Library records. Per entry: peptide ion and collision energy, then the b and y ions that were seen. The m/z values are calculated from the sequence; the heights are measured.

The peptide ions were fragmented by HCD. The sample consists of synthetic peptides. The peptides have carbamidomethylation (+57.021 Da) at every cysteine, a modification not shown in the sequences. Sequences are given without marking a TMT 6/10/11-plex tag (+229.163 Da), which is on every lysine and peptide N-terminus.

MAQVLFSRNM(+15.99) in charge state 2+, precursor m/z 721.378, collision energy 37
166.053 9 y1
280.096 7 y2
361.211 45 b1
432.248 27 b2
523.229 3 y4
560.306 73 b3
581.834 54 b8^2+
638.855 28 b9^2+
659.375 100 b4
670.298 4 y5
772.459 85 b5
783.382 9 y6
882.450 6 y7
919.527 35 b6
1006.559 17 b7
1010.509 6 y8
1081.546 9 y9

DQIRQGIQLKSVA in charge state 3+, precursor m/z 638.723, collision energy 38
189.123 3 y2
345.197 100 b1
371.724 23 b4^2+
435.753 3 b5^2+
464.264 9 b6^2+
473.256 49 b2
520.806 5 b7^2+
584.835 31 b8^2+
586.340 26 b3
633.413 31 y4
641.377 12 b9^2+
664.914 4 y10^2+
721.456 4 y11^2+
742.441 14 b4
746.497 15 y5
785.486 27 y12^2+
820.006 5 b10^2+
870.500 9 b5
874.556 13 y6
1044.661 5 y8
1168.664 4 b8
1172.720 3 y9
1281.748 6 b9

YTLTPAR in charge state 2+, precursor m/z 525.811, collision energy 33
175.119 100 y1
246.156 1 y2
343.209 12 y3
393.234 14 b1
444.257 5 y4
494.281 11 b2
557.341 5 y5
607.365 12 b3
658.388 12 y6
708.413 31 b4
876.503 14 b6